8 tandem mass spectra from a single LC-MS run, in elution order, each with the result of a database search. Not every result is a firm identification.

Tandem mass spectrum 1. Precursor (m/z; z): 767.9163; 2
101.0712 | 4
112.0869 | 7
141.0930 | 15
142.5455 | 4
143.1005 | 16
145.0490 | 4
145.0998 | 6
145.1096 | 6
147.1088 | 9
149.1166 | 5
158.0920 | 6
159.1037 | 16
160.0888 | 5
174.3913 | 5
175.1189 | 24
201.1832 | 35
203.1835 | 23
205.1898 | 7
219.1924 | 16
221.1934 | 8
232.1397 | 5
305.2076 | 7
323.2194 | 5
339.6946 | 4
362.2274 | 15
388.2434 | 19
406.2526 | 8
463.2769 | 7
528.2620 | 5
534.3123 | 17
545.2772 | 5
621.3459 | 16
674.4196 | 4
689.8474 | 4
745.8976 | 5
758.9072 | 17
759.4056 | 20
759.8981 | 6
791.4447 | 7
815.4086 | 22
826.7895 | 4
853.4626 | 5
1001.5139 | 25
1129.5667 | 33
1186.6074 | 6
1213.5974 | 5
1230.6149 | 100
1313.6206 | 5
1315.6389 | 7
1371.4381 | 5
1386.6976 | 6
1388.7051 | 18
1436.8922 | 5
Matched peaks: 175.1189: y1 +R | 232.1397: y2 +G | 545.2772: y5 +NAQ | 815.4086: y8 +AQA | 1001.5139: y10 +SV | 1129.5667: y12 +GA | 406.2526: b1 +[+304.2054]-T | 463.2769: b2 +G | 534.3123: b3 +A | 621.3459: b4 +S | 791.4447: b6 +VA | 158.0920: y1-NH3 | 528.2620: y5-NH3 | 758.9072: p-H2O^2 | 759.4056: p-NH3^2 | 101.0712: imm Q | 112.0869: imm R-NH3
Proposed peptide: [+304.2054]-TGASVAQANAQGR, probability 0.99
Modified residues: an iTRAQ 8-plex tag on the N-terminus
Monoisotopic mass: 1533.8166 Da
Bond coverage: 9 of 12
Precursor neutral mass: 1533.818 Da

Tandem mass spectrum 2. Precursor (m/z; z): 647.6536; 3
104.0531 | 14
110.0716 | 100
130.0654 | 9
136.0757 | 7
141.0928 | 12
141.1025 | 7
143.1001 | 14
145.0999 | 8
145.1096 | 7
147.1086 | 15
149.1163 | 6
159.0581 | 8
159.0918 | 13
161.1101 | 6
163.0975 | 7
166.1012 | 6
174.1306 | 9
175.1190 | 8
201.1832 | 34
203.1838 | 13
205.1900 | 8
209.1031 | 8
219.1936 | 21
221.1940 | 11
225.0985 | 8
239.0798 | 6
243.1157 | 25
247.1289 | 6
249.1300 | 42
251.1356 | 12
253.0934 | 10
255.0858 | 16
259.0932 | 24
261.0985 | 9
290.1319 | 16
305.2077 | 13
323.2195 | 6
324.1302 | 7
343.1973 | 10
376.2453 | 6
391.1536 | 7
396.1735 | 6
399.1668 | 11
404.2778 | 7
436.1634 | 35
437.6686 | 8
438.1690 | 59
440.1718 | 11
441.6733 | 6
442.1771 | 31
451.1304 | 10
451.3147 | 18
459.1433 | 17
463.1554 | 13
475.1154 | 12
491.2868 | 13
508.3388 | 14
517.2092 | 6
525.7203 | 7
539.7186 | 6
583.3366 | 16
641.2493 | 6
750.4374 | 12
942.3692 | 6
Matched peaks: 451.3147: y1 +K[+304.2054] | 508.3388: y2 +G | 750.4374: y4 +NQ | 641.2493: b5 | 539.7186: b8^2 +WNH | 290.1319: a2 | 324.1302: internal DHA | 104.0531: imm M | 110.0716: imm H | 159.0918: imm W
Proposed peptide: MWDHAWNHINQGK[+304.2054], probability 0.80
Precursor neutral mass: 1939.939 Da

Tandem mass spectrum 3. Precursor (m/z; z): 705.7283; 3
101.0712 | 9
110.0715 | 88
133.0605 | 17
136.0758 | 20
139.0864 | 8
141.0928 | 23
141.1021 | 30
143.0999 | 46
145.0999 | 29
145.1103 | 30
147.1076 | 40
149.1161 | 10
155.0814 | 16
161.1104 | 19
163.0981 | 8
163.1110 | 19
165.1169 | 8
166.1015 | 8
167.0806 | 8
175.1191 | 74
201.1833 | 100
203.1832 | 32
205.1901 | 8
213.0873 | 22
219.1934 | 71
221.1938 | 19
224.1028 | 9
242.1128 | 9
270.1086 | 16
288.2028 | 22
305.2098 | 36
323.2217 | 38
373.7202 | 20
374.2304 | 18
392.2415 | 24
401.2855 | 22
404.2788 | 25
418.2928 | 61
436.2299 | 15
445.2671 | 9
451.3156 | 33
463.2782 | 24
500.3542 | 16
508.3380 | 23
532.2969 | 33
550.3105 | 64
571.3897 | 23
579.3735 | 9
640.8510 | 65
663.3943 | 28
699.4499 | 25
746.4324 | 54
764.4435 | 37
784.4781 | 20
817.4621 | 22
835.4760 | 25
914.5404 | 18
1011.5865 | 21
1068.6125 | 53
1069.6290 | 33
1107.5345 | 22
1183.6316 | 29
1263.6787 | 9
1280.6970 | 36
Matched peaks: 175.1191: y1 +R | 288.2028: y2 +L | 401.2855: y3 +I | 500.3542: y4 +V | 571.3897: y5 +A | 699.4499: y6 +Q | 914.5404: y8 +SQ | 1011.5865: y9 +P | 1068.6125: y10 +G | 1183.6316: y11 +N[+0.9840] | 1280.6970: y12 +P | 640.8510: y12^2 | 392.2415: b1 +[+304.2054]-S | 463.2782: b2 +A | 550.3105: b3 +S | 663.3943: b4 +L | 764.4435: b5 +T | 835.4760: b6 +A | 1263.6787: y12-NH3 | 445.2671: b2-H2O | 532.2969: b3-H2O | 746.4324: b5-H2O | 817.4621: b6-H2O | 155.0814: internal GP | 213.0873: internal PN[+0.9840] | 224.1028: internal GPS-H2O | 242.1128: internal GPS | 270.1086: internal PN[+0.9840]G | 101.0712: imm Q | 305.2098: intact tag
Proposed peptide: [+304.2054]-SASLTAPN[+0.9840]GPSQQAVILR, probability 0.90
Modified residues: an iTRAQ 8-plex tag on the N-terminus and deamidation on N8
Monoisotopic mass: 2114.1638 Da
Bond coverage: 16 of 17
Precursor neutral mass: 2114.163 Da

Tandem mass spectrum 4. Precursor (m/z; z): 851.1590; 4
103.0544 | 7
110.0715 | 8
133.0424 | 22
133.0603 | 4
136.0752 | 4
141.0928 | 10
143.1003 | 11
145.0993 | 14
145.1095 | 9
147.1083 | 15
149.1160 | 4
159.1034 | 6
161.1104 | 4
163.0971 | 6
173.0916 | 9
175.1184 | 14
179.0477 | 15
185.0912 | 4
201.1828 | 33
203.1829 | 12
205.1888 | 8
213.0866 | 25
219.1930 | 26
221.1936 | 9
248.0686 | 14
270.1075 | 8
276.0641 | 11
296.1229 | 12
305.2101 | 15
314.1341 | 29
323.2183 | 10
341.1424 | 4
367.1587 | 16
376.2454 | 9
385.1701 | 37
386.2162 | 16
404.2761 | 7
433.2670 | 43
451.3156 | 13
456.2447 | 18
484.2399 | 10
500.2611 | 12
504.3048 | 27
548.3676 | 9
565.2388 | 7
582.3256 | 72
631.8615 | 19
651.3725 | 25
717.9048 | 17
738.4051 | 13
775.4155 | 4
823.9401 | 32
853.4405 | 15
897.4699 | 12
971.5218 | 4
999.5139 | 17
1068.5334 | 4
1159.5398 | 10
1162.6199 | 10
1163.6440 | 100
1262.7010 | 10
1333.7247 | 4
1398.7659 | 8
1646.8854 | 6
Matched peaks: 451.3156: y1 +K[+304.2054] | 548.3676: y2 +P | 1163.6440: y7 | 582.3256: y7^2 | 1262.7010: y8 +V | 631.8615: y8^2 | 717.9048: y10^2 +TA | 775.4155: y11^2 +D | 1646.8854: y12 +P | 823.9401: y12^2 | 897.4699: y13^2 +F | 433.2670: b1 +[+304.2054]-Q | 504.3048: b2 +A | 651.3725: b3 +F | 738.4051: b4 +S | 999.5139: b6 +NF | 1159.5398: b7 +C[+57.0215] | 971.5218: a6 | 173.0916: internal TA | 185.0912: internal PD-CO | 213.0866: internal PD | 248.0686: internal C[+57.0215]S | 276.0641: internal N[+0.9840]C[+57.0215] | 296.1229: internal PDT-H2O | 314.1341: internal PDT | 385.1701: internal PDTA | 484.2399: internal PDTAV | 133.0424: imm C(cam) | 305.2101: intact tag
Proposed peptide: [+304.2054]-QAFSNFC[+57.0215]SSN[+0.9840]C[+57.0215]FPDTAVPTTC[+57.0215]RPK[+304.2054], probability 0.65 or [+304.2054]-QAFSNFC[+57.0215]SSNC[+57.0215]FPDTAVPTTC[+57.0215]RPK[+304.2054] selected as M+1, probability 0.25
Either deamidation, or the instrument picked a heavier isotope.
Precursor neutral mass: 3400.607 Da

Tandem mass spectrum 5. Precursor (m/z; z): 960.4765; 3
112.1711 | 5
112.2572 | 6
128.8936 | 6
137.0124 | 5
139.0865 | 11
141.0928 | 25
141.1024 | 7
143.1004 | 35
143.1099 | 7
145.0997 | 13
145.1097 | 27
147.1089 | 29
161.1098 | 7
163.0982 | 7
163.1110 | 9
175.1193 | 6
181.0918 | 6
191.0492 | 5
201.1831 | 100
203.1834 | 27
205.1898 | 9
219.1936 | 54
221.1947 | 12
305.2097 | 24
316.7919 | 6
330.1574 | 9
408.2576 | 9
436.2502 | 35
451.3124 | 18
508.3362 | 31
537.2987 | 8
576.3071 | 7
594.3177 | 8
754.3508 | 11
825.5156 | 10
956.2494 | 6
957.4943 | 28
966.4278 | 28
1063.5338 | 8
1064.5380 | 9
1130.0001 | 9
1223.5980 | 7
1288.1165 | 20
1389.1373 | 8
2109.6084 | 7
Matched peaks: 451.3124: y1 +K[+304.2054] | 508.3362: y2 +G | 825.5156: y5 +GFI | 957.4943: y15^2 | 1063.5338: y17^2 +PN[+0.9840] | 436.2502: b1 +[+304.2054]-M | 537.2987: b2 +T | 594.3177: b3 +G | 754.3508: b4 +C[+57.0215] | 966.4278: b6 +PN[+0.9840] | 1130.0001: b18^2 | 576.3071: b3-H2O | 408.2576: a1 | 305.2097: intact tag
Proposed peptide: [+304.2054]-MTGC[+57.0215]PN[+0.9840]SC[+57.0215]GRPSMAEIGFIGK[+304.2054], probability 0.90
Modified residues: an iTRAQ 8-plex tag on the N-terminus, carbamidomethylation on C4, deamidation on N6, carbamidomethylation on C8 and an iTRAQ 8-plex tag on K21
Monoisotopic mass: 2878.4059 Da
Bond coverage: 9 of 20
Precursor neutral mass: 2878.408 Da

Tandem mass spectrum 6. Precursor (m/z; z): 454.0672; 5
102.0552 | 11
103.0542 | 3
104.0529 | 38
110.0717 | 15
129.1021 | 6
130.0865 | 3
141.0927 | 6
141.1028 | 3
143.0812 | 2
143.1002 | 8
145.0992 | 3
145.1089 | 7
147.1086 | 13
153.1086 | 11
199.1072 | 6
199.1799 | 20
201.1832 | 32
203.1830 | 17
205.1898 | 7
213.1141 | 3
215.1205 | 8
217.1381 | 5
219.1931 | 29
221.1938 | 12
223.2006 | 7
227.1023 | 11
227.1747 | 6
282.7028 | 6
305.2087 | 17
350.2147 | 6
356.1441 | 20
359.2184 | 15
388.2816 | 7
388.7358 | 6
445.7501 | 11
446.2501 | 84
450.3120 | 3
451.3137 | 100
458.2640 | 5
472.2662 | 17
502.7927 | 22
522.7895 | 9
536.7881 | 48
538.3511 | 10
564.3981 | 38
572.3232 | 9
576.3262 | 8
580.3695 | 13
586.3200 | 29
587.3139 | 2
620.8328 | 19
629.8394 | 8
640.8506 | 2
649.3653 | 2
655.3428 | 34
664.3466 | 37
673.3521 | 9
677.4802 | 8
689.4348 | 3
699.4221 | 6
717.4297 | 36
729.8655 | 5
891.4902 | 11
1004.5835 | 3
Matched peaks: 451.3137: y1 +K[+304.2054] | 564.3981: y2 +L | 282.7028: y2^2 | 677.4802: y3 +L | 580.3695: b2 +K[+304.2054]F | 717.4297: b3 +H | 359.2184: b3^2 | 472.2662: b5^2 +PE | 536.7881: b6^2 +E | 586.3200: b7^2 +V | 629.8394: b8^2 +S | 673.3521: b9^2 +S | 699.4221: b3-H2O | 350.2147: b3-H2O^2 | 620.8328: b8-H2O^2 | 664.3466: b9-H2O^2 | 729.8655: b10-H2O^2 | 689.4348: a3 | 199.1072: internal PE-CO | 199.1799: internal IL-CO | 227.1023: internal PE | 227.1747: internal IL | 356.1441: internal PEE | 102.0552: imm E | 104.0529: imm M | 110.0717: imm H | 305.2087: intact tag
Proposed peptide: K[+304.2054]FHPEEVSSMILLK[+304.2054], probability 0.85 or [+304.2054]-KFHPEEVSSMILLK[+304.2054], probability 0.10
The doubt is over which residue is modified.
Modified residues: an iTRAQ 8-plex tag on K1 and an iTRAQ 8-plex tag on K14
Monoisotopic mass: 2265.3016 Da
Bond coverage: 10 of 13
Precursor neutral mass: 2265.300 Da

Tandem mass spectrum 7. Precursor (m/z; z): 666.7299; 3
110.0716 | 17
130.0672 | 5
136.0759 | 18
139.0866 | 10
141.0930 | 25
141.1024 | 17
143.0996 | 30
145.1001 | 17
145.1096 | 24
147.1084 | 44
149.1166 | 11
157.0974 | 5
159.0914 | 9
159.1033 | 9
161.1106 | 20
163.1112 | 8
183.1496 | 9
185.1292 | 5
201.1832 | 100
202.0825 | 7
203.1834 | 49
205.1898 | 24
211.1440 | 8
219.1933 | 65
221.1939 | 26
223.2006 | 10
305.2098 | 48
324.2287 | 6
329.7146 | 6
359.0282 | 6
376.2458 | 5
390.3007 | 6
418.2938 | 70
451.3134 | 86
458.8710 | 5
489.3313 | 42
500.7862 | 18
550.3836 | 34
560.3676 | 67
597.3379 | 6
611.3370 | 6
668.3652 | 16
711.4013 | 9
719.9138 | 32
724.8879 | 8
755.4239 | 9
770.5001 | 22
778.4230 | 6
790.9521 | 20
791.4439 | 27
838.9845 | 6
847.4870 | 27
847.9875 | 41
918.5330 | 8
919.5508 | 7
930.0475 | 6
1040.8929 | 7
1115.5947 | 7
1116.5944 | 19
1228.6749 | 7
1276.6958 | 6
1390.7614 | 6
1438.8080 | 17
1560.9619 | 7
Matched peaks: 451.3134: y1 +K[+304.2054] | 550.3836: y2 +V | 1115.5947: y7 | 1228.6749: y8 +I | 1438.8080: y10 +PL | 719.9138: y10^2 | 755.4239: y11^2 +A | 790.9521: y12^2 +A | 418.2938: b1 +[+304.2054]-I | 489.3313: b2 +A | 560.3676: b3 +A | 770.5001: b5 +PL | 711.4013: y10-NH3^2 | 390.3007: a1 | 324.2287: internal PLI | 305.2098: intact tag
Proposed peptide: [+304.2054]-IAAPLIDNSNLVK[+304.2054] and a sodium ion in place of a proton (+21.982 Da), position not fixed by the fragments, probability 0.90
Precursor neutral mass: 1997.168 Da

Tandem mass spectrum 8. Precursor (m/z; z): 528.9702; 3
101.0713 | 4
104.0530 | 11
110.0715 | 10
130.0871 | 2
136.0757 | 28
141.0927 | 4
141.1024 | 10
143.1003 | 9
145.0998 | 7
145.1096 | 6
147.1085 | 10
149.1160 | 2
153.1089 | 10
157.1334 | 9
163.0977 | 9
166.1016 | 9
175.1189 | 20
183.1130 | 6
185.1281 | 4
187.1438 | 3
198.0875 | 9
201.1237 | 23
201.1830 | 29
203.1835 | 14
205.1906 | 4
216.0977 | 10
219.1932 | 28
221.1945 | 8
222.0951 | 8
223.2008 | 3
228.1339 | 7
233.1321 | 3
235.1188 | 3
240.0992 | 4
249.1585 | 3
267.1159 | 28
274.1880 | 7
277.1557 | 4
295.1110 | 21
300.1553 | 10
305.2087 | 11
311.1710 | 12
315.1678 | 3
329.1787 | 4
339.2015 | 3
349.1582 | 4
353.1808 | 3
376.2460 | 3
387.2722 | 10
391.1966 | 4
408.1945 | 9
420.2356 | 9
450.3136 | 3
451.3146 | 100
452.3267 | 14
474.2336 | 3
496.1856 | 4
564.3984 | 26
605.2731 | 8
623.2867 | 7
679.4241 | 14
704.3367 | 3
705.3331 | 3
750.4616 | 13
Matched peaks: 451.3146: y1 +K[+304.2054] | 564.3984: y2 +I | 679.4241: y3 +D | 750.4616: y4 +A | 295.1110: b2 +MY | 408.1945: b3 +L | 623.2867: b5 +NT | 274.1880: y2-NH3^2 | 605.2731: b5-H2O | 704.3367: b6-H2O | 267.1159: a2 | 157.1334: internal LA-CO | 183.1130: internal TV-H2O | 185.1281: internal LA | 198.0875: internal NT-H2O | 201.1237: internal TV | 216.0977: internal NT | 228.1339: internal LN | 300.1553: internal LAD | 311.1710: internal LNT-H2O | 329.1787: internal LNT | 391.1966: internal YLN | 104.0530: imm M | 136.0757: imm Y | 305.2087: intact tag
Proposed peptide: MYLNTVLADIK[+304.2054], probability 0.99
Modified residues: an iTRAQ 8-plex tag on K11
Monoisotopic mass: 1583.8900 Da
Bond coverage: 7 of 10
Precursor neutral mass: 1583.889 Da

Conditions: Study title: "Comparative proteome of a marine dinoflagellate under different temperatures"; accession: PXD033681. This one is from Prorocentrum donghaiense. Recorded for this sample: material: cells; medium: K medium in filtered seawater (30 psu); itraq mix: 19, 22, 25 and 28 °C, two biological replicates each. Digestion enzyme: trypsin. The measurements used Q Exactive as the mass spectrometer and HCD for fragmentation.